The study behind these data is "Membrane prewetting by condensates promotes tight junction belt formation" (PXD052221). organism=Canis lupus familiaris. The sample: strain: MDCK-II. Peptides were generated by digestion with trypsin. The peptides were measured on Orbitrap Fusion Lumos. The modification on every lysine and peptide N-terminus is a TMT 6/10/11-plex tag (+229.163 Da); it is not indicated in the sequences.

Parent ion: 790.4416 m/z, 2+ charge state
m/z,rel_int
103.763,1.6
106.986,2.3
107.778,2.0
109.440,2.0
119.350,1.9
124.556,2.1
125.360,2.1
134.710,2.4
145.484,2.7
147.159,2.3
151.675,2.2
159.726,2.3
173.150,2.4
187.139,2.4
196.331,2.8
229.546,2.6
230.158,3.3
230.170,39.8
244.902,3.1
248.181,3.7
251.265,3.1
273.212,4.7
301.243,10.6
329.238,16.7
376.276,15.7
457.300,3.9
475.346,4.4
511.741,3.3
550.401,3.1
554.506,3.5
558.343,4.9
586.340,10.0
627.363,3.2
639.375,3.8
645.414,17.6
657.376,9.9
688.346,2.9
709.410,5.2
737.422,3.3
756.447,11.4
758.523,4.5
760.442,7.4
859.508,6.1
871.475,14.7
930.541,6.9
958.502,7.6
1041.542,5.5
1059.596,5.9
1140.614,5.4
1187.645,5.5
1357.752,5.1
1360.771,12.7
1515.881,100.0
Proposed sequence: VQEAVDSM[Oxidation]VK
Match probability: 0.99
Modified residues: oxidation on M8
Elemental formula: C62[13C]8H120N14[15N]2O22S
Calculated mass: 1578.8693 Da
Matched intensity: 50%
Backbone bonds with an ion: 9 of 9
Protein match: Protein FAM136A (FAM136A, A0A8C0NYZ0)
Residues: 9-18
Species: Canis lupus
Neutral mass: 1578.869 Da
Identified fragments:
230.170,tag ion
645.414,y4-CH4SO
329.238,b1
376.276,y1
871.475,b6
756.447,b5
301.243,a1
586.340,b3
657.376,b4
958.502,b7
760.442,y5-CH4SO
930.541,y7-CH4SO
859.508,y6-CH4SO
1187.645,y9-CH4SO
1041.542,b8-CH4SO
1140.614,b9-CH4SO
709.410,y4
558.343,a3
475.346,y2
457.300,b2